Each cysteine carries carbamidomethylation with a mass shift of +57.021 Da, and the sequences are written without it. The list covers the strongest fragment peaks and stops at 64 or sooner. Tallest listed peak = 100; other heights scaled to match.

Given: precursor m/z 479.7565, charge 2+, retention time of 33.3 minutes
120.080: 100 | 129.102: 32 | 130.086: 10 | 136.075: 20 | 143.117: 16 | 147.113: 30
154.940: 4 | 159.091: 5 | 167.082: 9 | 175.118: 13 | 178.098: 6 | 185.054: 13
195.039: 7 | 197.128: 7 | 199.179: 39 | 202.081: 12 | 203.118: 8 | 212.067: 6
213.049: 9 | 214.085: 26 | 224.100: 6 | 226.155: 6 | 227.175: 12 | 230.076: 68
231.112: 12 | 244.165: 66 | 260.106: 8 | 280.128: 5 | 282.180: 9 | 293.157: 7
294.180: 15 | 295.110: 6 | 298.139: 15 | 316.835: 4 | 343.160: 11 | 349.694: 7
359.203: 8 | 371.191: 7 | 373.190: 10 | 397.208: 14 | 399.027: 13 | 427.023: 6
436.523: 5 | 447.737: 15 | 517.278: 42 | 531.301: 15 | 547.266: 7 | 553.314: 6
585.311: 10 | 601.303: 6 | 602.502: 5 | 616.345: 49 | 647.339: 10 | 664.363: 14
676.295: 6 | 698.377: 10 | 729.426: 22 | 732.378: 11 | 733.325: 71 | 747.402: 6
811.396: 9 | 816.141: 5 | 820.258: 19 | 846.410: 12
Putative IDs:
* DNIVCLPK - near certain
Mods: only the fixed ones; Precursor mass error: +3.2 ppm; Backbone bonds with an ion: 5 of 7; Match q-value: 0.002; Protein: 60S ribosomal export protein NMD3 (CELE_T25G3.3, Q22792); Location: 250-257
Identified fragments: y1-18 129.10, y1-17 130.09, y1 147.11, a2 202.08, b2-18 212.07, b2-17 213.05, y2-18 226.16, b2 230.08, y2 244.17, b3 343.16, int(IVC) 373.19, y4 517.28, y5 616.35, y6 729.43

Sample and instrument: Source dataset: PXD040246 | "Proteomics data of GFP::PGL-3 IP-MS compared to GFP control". The sample was taken from Caenorhabditis elegans. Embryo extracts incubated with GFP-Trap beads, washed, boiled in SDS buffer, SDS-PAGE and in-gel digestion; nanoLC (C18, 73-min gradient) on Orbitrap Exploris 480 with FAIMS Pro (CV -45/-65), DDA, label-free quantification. Conditions of this sample: material: embryos; treatment: heat stress (26 °C); extract: GFP-Trap immunoprecipitation. Peptides were produced with trypsin as the protease. Note that the data were acquired on Orbitrap Exploris 480 with HCD fragmentation.